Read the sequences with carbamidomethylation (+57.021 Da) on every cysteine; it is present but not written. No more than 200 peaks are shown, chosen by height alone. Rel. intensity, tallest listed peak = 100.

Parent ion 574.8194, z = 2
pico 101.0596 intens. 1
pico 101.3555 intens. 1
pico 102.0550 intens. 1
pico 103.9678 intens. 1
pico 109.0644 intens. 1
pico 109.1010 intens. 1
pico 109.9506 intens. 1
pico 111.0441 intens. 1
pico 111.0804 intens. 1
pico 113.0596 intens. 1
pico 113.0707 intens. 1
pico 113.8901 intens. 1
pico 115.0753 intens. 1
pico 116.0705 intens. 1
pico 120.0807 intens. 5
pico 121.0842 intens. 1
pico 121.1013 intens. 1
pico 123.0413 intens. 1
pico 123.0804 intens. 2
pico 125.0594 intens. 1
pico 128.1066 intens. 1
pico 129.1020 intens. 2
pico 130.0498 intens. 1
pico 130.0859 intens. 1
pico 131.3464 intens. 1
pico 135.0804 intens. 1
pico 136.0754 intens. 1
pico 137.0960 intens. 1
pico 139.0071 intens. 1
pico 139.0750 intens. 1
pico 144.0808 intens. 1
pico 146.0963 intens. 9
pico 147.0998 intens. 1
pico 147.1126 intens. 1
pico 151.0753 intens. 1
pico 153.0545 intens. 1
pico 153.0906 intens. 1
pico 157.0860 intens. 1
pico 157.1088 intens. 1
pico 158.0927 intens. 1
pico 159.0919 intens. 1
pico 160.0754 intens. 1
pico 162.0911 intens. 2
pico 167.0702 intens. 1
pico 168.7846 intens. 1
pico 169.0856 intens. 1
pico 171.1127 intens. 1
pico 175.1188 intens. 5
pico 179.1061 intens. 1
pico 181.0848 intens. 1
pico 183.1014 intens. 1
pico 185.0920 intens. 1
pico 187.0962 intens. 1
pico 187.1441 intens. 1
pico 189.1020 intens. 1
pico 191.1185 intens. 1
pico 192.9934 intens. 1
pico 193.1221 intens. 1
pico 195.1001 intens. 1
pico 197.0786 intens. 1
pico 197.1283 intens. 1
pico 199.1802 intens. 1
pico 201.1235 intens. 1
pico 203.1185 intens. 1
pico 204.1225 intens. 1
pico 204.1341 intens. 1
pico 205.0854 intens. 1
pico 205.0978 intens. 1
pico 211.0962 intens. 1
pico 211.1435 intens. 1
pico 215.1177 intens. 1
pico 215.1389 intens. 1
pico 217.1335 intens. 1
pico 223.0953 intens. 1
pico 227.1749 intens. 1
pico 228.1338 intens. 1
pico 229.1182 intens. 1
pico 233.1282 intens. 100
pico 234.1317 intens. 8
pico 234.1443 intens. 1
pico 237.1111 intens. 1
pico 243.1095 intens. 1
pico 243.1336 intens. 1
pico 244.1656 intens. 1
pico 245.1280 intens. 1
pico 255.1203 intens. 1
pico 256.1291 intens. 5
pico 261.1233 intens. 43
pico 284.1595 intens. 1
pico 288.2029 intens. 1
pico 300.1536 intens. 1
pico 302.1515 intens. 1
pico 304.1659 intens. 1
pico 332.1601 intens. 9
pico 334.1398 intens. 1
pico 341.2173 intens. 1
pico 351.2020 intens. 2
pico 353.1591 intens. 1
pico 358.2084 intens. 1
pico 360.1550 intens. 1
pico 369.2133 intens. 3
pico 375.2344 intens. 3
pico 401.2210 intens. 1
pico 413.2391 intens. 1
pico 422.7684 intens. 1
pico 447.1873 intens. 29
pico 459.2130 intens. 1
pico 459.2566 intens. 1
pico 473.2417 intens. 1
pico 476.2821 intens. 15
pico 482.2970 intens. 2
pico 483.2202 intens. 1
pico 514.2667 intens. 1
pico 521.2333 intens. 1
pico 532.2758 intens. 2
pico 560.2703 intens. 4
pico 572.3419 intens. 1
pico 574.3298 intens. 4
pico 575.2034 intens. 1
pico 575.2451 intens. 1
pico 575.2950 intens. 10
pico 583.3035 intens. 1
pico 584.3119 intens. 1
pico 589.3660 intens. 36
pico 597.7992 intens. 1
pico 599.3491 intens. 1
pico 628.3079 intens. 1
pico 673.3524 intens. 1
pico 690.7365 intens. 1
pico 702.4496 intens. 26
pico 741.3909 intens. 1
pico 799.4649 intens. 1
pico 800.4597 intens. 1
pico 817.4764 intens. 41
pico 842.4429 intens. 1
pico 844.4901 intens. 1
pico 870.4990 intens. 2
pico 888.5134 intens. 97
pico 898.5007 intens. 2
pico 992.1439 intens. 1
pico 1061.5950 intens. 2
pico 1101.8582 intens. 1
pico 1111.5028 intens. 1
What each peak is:
y1: 175.12
y2: 288.20
y3: 375.23
y4: 476.28
y5: 589.37
y6: 702.45
y7: 817.48
y8: 888.51
b2: 261.12
b3: 332.16
b4: 447.19
b5: 560.27
b6: 673.35
y1-H2O: 157.11
y1-NH3: 158.09
y3-NH3: 358.21
y4-NH3: 459.26
y5-NH3: 572.34
y7-H2O: 799.46
y8-H2O: 870.50
b2-H2O: 243.11
a2: 233.13
a3: 304.17
a5: 532.28
int(IT-CO): 187.14
int(IT-H2O): 197.13
int(II-CO): 199.18
int(SI): 201.12
int(IT): 215.14
int(II): 227.17
int(DI): 229.12
int(ADI): 300.15
int(FAD): 334.14
int(ADII): 413.24
imm F: 120.08
imm F iso1: 121.08
a2 iso1: 234.13
Match: [Delta:H(2)C(2)]-SFADIITSIR
Estimated confidence: 60%
Measured neutral mass: 1147.624 Da

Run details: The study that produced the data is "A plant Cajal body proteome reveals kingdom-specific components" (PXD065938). Organism: Nicotiana benthamiana. Conditions of this sample: material: leaf nuclear fractions and isolated Cajal bodies; extract: fluorescence-activated sorted nuclei and particles, crosslink reversed; method: label-free, Orbitrap Exploris 480, top20 HCD; pooled peak list. Digestion protease: trypsin. Charge deconvolution was applied to those fragments whose charge was readable.